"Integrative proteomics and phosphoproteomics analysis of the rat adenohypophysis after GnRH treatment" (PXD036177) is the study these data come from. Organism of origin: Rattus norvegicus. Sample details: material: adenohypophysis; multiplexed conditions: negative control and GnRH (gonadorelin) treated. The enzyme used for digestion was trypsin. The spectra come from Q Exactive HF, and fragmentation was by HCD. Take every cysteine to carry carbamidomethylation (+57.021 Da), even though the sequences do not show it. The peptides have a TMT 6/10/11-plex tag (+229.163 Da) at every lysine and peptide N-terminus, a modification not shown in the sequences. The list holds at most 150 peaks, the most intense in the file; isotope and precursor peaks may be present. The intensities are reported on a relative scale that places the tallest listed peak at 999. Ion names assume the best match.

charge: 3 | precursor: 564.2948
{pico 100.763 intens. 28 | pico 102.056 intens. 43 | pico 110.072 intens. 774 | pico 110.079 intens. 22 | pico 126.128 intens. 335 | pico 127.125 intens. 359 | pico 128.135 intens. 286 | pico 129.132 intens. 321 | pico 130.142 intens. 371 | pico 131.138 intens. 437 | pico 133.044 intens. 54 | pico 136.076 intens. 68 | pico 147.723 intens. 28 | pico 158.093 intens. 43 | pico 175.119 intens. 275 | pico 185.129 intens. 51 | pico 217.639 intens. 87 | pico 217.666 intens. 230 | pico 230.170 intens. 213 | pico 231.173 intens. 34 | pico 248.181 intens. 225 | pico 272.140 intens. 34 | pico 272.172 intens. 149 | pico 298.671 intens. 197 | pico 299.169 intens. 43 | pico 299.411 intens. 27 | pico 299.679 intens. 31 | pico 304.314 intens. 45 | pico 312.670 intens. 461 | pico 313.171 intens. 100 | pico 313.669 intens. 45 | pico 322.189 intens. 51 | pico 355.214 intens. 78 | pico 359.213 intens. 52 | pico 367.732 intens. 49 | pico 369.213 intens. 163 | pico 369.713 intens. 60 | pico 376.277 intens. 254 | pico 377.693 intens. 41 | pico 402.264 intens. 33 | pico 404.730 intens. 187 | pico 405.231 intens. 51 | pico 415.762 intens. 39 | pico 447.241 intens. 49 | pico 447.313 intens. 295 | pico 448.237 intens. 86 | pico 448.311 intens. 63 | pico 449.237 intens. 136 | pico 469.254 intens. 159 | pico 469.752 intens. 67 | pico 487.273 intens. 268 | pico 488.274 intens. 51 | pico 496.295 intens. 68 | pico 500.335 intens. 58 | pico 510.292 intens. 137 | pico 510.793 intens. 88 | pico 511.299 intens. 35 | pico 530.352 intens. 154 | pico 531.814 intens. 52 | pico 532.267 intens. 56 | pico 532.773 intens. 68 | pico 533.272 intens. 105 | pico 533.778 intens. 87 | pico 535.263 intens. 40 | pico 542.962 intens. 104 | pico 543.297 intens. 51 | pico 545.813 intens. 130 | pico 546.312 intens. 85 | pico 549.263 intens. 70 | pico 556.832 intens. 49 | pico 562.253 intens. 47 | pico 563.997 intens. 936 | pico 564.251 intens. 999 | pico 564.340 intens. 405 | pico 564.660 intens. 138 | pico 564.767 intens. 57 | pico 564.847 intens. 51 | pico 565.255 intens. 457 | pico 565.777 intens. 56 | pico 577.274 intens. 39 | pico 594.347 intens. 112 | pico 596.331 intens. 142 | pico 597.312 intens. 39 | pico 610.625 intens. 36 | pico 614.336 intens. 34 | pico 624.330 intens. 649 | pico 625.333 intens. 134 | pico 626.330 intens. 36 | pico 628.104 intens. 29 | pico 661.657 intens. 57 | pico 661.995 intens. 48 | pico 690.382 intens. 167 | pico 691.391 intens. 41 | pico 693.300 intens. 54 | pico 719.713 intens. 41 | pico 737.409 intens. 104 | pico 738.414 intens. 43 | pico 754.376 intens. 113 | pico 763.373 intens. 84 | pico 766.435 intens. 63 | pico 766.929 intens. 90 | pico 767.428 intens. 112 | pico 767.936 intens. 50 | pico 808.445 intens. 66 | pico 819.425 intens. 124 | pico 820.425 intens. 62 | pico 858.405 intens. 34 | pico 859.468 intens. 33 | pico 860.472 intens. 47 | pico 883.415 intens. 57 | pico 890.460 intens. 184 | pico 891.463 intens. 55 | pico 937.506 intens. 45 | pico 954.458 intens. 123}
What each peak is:
m/z 376.277: y1 +K
m/z 447.313: y2 +A
m/z 594.347: y3 +M(ox)
m/z 754.376: y4 +C
m/z 377.693: y4++
m/z 883.415: y5 +E
m/z 954.458: y6 +A
m/z 359.213: b1 +E
m/z 487.273: b2 +Q
m/z 624.330: b3 +H
m/z 312.670: b3++
m/z 737.409: b4 +I
m/z 369.213: b4++
m/z 808.445: b5 +A
m/z 404.730: b5++
m/z 937.506: b6 +E
m/z 469.254: b6++
m/z 549.263: b7++ +C
m/z 530.352: y3-CH4SO
m/z 690.382: y4-CH4SO
m/z 819.425: y5-CH4SO
m/z 890.460: y6-CH4SO
m/z 596.331: a3
m/z 542.962: precursor-CH4SO+++
m/z 185.129: internal IA
m/z 322.189: internal HIA
m/z 102.056: imm. E
m/z 110.072: imm. H
m/z 133.044: imm. C(cam)
m/z 230.170: tag ion
m/z 126.128: reporter ion
m/z 127.125: reporter ion
m/z 128.135: reporter ion
m/z 129.132: reporter ion
m/z 130.142: reporter ion
m/z 131.138: reporter ion
m/z 231.173: tag ion 13C
m/z 313.171: b3++ 13C
m/z 313.669: b3++ 13C2
m/z 369.713: b4++ 13C
m/z 405.231: b5++ 13C
m/z 469.752: b6++ 13C
m/z 488.274: b2 13C
m/z 543.297: precursor-CH4SO+++ 13C
m/z 625.333: b3 13C
m/z 691.391: y4-CH4SO 13C
m/z 738.414: b4 13C
m/z 820.425: y5-CH4SO 13C
m/z 891.463: y6-CH4SO 13C
Candidate sequences:
* EQHIAECM(ox)AK, confident, 99%
Elemental formula: C65[13C]8H121N17[15N]2O22S2
Monoisotopic mass: 1689.8584 Da
Precursor mass error: +2.5 ppm
Explained intensity: 53%
Bonds covered: 9 of 9
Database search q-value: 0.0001
Protein match: Large ribosomal subunit protein mL64 (Gadd45gip1, Q5XJW2)
Location: 118-127
Taxon: Rattus norvegicus
Measured neutral mass: 1689.863 Da
Order not fixed by the main ion series: none